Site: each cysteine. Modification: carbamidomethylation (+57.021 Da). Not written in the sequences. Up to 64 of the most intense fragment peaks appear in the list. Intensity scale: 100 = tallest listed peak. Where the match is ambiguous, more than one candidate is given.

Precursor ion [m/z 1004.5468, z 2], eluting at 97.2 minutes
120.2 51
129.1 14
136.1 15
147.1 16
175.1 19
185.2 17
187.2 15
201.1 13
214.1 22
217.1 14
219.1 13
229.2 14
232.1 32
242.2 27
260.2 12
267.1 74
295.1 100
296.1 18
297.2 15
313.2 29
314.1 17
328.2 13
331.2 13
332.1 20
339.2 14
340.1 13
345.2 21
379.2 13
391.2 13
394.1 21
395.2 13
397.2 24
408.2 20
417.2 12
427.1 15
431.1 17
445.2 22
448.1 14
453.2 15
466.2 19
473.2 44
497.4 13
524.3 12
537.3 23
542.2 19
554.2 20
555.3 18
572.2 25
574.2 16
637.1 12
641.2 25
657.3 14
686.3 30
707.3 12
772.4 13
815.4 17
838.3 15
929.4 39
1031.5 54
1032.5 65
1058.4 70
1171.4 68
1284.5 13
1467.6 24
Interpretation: QLATSAIEYPPSLFVMIK
Conf.: 99%
Molecular formula: C94H150N20O26S
Precursor error: +2.0 ppm
Matched intensity: 36%
Protein: Uncharacterized protein (SPN3US_0257, G5DF00)
Observed mass: 2007.079 Da
Order not shown by the fragments: Q1-L2, T4-A6, I7-Y9, S12-V15
Annotation: immonium F = 120.2, y1-H2O = 129.1, immonium Y = 136.1, y1 = 147.1, a2 = 214.1, b2 = 242.2, y2 = 260.2, b3-H2O = 295.1, b3 = 313.2, y3 = 391.2, b4-NH3 = 397.2, a5 or y4-NH3 = 473.2, b6-H2O = 554.2, b6 = 572.2, a7 = 657.3, y9 = 1031.5, b11 = 1171.4

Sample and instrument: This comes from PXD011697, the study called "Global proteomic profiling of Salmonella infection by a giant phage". Organism(s): Salmonella phage SPN3US. Conditions of this sample: material: cells; medium: M9CA medium with glucose. Digest: trypsin. Run on Orbitrap Fusion Lumos. Fragments were measured at unit resolution, so match them within 0.5 m/z.